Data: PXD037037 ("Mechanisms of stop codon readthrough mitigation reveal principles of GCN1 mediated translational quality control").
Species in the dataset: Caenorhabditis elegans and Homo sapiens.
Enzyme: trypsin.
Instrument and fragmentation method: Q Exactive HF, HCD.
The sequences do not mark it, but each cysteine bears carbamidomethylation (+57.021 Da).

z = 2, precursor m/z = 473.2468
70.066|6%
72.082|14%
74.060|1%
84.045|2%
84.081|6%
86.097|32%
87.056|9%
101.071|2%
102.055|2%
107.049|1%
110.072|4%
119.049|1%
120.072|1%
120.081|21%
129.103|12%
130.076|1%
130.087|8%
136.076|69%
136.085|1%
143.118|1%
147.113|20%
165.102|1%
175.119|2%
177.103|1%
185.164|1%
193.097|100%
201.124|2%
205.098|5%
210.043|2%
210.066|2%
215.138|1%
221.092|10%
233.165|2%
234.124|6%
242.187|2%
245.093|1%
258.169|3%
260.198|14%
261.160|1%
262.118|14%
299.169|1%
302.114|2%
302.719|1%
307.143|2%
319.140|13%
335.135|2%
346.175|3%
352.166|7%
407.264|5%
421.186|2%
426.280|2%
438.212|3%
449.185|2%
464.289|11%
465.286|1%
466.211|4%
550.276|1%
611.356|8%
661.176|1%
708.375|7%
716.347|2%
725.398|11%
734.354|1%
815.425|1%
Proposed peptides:
1. GYNFGFLK	confident
Molecular formula: C47H64N10O11
Theoretical neutral mass: 944.4756 Da
Error: +3.6 ppm
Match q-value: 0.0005
Protein: Probable voltage-dependent anion-selective channel (vdac-1, Q21752)
Neutral mass: 944.479 Da
Peaks accounted for: 147.113 [y1], 260.198 [y2], 407.264 [y3], 464.289 [y4], 611.356 [y5], 725.398 [y6], 221.092 [b2], 335.135 [b3], 129.103 [y1-H2O], 130.087 [y1-NH3], 242.187 [y2-H2O], 708.375 [y6-NH3], 193.097 [a2], 307.143 [a3], 177.103 [int FG-CO], 205.098 [int FG], 233.165 [int FL-CO], 234.124 [int NF-CO], 261.160 [int FL], 262.118 [int NF], 319.140 [int NFG], 352.166 [int FGF], 466.211 [int NFGF], 84.081 [imm. K-NH3], 86.097 [imm. L/I], 87.056 [imm. N], 120.081 [imm. F], 136.076 [imm. Y]